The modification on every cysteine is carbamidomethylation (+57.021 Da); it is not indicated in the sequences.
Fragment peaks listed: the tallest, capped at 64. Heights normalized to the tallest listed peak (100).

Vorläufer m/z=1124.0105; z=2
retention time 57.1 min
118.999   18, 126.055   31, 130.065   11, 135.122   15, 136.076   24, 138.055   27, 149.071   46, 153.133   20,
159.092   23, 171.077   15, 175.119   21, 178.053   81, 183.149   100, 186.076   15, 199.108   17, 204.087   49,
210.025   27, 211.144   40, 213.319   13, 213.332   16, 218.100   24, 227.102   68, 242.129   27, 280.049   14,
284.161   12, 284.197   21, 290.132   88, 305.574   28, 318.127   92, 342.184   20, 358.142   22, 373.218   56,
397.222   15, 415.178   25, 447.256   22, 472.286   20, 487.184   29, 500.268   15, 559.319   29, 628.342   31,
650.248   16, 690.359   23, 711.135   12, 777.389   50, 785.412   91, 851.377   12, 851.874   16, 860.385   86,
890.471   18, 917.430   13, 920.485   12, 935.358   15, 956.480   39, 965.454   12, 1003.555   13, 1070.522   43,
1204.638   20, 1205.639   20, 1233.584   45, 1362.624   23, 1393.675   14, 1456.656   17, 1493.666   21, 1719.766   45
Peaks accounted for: y1 +K(+6.02) at 153.133, y3 +GY at 373.218, y4 +V at 472.286, y5 +S at 559.319, y7 +PE at 785.412, y9 +GN at 956.480, y10 +N at 1070.522, y11 +Y at 1233.584, y12 +E at 1362.624, y13 +M at 1493.666, y15 +PE at 1719.766, y15++ at 860.385, y17++ +PL at 965.454, b2 +WM at 318.127, b3 +P at 415.178, y1-H2O at 135.122, y15-H2O++ at 851.377, y15-NH3++ at 851.874, a2 at 290.132, internal-PL-CO at 183.149, internal-PE-CO at 199.108, internal-PL at 211.144, internal-PE at 227.102, internal-MPL at 342.184, internal-PEM at 358.142, internal-PEME at 487.184, internal-PEMEY at 650.248, immonium Y at 136.076, immonium W at 159.092
Proposed peptide: WMPLPEMEYNGNPESVGYK(+6.02) - 99%
PTMs: a heavy SILAC label on K19
Calculated monoisotopic mass: 2246.0120 Da
Precursor error: -2.5 ppm
Intensity explained: 59%
From protein: Protein sidekick-2 (Sdk2, Q6V4S5)
Location: 1121-1139
Observed mass: 2246.006 Da
Residues the ladder does not order: W1-M2, P5-E6, G11-N12, P13-E14, G17-Y18

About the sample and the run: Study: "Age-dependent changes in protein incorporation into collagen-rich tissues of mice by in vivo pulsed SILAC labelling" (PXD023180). Taxonomy: Mus musculus. Sample details: treatment: pulsed SILAC heavy lysine diet. Proteins were cut into peptides with trypsin. Fragmentation = HCD.